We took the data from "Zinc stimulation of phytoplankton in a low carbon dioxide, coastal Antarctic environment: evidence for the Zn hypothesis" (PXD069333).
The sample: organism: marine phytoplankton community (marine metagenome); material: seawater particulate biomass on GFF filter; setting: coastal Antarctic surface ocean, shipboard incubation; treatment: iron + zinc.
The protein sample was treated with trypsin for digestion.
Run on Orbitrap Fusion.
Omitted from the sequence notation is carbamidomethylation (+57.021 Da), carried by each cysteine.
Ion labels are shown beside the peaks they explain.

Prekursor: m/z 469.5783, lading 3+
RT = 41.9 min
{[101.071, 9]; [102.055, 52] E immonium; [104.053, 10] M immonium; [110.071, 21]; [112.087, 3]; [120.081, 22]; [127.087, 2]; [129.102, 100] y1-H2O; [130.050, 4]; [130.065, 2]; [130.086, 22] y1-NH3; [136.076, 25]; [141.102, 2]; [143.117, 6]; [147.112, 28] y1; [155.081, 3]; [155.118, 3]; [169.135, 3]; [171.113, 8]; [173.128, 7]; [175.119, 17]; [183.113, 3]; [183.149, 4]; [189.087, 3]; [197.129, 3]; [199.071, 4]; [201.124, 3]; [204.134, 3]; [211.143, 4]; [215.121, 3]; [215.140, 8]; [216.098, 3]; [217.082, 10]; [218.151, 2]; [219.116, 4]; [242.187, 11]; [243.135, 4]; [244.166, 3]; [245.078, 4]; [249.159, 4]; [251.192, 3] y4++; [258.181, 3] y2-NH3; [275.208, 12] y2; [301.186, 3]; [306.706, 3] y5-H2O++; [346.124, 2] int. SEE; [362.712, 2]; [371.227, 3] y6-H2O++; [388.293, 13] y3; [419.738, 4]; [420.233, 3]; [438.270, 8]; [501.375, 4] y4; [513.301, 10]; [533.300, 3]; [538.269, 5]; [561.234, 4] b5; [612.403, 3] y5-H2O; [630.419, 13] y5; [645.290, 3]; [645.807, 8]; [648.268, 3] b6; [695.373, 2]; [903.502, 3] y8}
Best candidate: KMDEGSEELLKK, probability 99%
PTMs: none
Molecular formula: C59H103N15O22S
Mass error: +0.6 ppm
Matched intensity: 51%
Backbone bonds with an ion: 8 of 11
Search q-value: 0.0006